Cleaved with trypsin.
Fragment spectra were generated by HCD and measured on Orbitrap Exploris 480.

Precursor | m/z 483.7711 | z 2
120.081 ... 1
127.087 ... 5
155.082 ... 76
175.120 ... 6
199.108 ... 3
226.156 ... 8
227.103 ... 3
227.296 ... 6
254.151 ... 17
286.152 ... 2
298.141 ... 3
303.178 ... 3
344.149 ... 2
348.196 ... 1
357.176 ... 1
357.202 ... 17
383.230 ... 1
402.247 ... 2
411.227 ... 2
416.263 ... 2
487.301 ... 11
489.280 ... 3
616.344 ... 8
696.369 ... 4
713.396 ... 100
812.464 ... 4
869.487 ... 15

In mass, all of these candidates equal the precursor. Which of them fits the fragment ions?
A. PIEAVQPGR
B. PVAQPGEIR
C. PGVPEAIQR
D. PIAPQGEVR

It's C: PGVPEAIQR. Matched b and y ions: 3 for A, 2 for B, 11 for C and 2 for D.

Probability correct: 99%
Assigned peaks: 713.396 y6+ | 155.082 b2+ | 254.151 b3+ | 357.202 y6++ | 869.487 y8+ | 487.301 y4+ | 226.156 a3+ | 616.344 y5+ | 175.120 y1+ | 127.087 a2+ | 812.464 y7+ | 696.369 y6-NH3+ | 303.178 y2+ | 227.103 internal PE | 199.108 internal PE-CO | 298.141 internal PEA | 286.152 y2-NH3+ | 416.263 y3+ | 411.227 internal PEAI | 348.196 y6-H2O++